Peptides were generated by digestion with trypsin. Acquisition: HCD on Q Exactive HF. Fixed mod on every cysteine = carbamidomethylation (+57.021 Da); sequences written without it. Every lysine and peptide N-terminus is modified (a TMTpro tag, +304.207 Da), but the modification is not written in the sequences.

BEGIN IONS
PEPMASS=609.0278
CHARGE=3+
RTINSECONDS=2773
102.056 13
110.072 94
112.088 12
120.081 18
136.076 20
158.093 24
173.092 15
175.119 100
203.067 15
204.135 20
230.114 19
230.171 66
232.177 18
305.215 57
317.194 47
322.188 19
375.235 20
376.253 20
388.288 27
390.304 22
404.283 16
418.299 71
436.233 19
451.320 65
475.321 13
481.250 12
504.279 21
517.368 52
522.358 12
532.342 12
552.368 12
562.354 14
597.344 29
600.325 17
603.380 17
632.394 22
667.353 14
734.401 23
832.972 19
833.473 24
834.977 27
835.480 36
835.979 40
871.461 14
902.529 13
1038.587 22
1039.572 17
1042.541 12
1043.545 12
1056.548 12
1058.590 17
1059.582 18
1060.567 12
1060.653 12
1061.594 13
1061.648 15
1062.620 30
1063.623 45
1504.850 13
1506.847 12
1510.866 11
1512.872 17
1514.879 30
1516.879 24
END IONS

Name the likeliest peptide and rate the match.
1) IVDGKAEESLR [99%]

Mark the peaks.
175.119: y_1; 418.299: b_1; 305.215: tag ion; 517.368: b_2; 597.344: y_8(2+); 158.093: y_1-NH3; 390.304: a_1; 632.394: b_3; 504.279: y_4; 375.235: y_3; 102.056: imm E; 112.088: imm R-NH3

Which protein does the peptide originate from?
Small ribosomal subunit protein bS20c (AT9943_LOCUS11094, A0A7G2ELT2), residues 699 to 709 (shared; other genes: 3).

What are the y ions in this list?
y1, y3, y4 and y8.

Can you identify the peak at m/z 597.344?
m/z 597.344 is y_8(2+): the last 8 residues (GKAEESLR), charge 2+.